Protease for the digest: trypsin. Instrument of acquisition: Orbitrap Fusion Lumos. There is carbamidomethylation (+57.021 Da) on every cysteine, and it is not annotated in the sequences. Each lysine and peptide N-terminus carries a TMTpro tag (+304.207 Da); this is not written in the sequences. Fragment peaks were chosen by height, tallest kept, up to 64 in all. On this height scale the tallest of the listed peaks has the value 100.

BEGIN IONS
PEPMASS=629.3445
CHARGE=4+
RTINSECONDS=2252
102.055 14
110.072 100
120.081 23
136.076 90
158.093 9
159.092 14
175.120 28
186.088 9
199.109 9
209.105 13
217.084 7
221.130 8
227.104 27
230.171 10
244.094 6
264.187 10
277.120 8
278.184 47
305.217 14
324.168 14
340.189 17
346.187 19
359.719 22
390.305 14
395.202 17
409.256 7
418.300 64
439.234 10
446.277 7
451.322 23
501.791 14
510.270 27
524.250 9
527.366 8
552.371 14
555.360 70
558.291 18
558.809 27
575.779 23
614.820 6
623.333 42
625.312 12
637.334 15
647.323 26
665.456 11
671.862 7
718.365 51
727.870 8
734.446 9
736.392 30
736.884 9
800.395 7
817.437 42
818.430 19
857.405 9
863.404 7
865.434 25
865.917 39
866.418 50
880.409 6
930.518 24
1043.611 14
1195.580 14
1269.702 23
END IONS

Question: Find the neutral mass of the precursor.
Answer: 2513.349 Da, calculated as (m/z − 1.00728) × 4.

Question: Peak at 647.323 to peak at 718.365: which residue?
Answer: Here the gap is 71.042, a match for alanine (A) with its residue mass of 71.037.

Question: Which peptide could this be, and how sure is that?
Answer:
1. IHYVGQNEPELLVAHAYTR - 99%

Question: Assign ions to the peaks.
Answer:
m/z 102.055: immonium E
m/z 110.072: immonium H
m/z 136.076: immonium Y
m/z 158.093: y1-NH3
m/z 175.120: y1
m/z 186.088: int GQ
m/z 199.109: int EP-CO
m/z 209.105: int AH
m/z 227.104: int EP
m/z 244.094: int NE
m/z 278.184: b2^2
m/z 305.217: intact tag
m/z 324.168: y5^2
m/z 340.189: int PEL
m/z 359.719: b3^2
m/z 390.305: a1
m/z 418.300: b1
m/z 439.234: y3
m/z 501.791: b6^2
m/z 510.270: y4
m/z 527.366: a2
m/z 555.360: b2
m/z 558.809: b7^2
m/z 614.820: b8-NH3^2
m/z 623.333: b8^2
m/z 647.323: y5
m/z 671.862: b9^2
m/z 718.365: y6
m/z 727.870: b10-NH3^2
m/z 817.437: y7
m/z 930.518: y8
m/z 1043.611: y9
m/z 1269.702: y11

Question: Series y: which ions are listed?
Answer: y1, y3, y4, y5, y6, y7, y8, y9 and y11.

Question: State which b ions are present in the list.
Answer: b1, b2, b3, b6, b7, b8 and b9.

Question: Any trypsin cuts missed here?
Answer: No missed cleavages.

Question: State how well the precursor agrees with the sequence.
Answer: +5.5 ppm, based on a calculated m/z of 629.3411.